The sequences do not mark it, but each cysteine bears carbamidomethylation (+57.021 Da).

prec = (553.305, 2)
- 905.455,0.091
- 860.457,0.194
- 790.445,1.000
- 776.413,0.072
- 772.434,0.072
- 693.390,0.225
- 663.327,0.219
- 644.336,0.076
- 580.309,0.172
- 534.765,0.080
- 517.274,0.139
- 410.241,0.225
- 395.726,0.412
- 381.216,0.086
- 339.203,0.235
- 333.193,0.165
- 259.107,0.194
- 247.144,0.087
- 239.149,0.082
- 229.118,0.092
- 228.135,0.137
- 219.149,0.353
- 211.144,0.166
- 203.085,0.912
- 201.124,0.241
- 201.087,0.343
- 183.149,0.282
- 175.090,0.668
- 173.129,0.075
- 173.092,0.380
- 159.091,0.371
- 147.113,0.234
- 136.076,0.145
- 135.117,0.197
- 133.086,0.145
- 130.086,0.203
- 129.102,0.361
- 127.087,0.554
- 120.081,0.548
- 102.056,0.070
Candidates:
1. AMIPLQAYAK (confidence 99%)
PTMs: none
Calculated mass: 1104.6002 Da
Cleavages seen: 6 of 9
Precursor neutral mass: 1104.595 Da
Order not shown by the fragments: A1-M2, Q6-A7, Y8-A9
Annotation: 129.102: y(1)-H2O, 130.086: y(1)-NH3, 136.076: Y immonium, 147.113: y(1), 175.090: a(2), 183.149: internal IP-CO, 201.124: y(2)-NH3, 203.085: b(2), 211.144: internal IP, 339.203: internal PLQ, 381.216: y(3), 395.726: y(7)^2, 410.241: internal PLQA, 580.309: y(5), 644.336: internal PLQAYA, 693.390: y(6), 790.445: y(7)

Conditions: Taxonomy: Homo sapiens. Experimental condition: material: ejaculated spermatozoa. For digestion, trypsin was used. Fragmentation | HCD.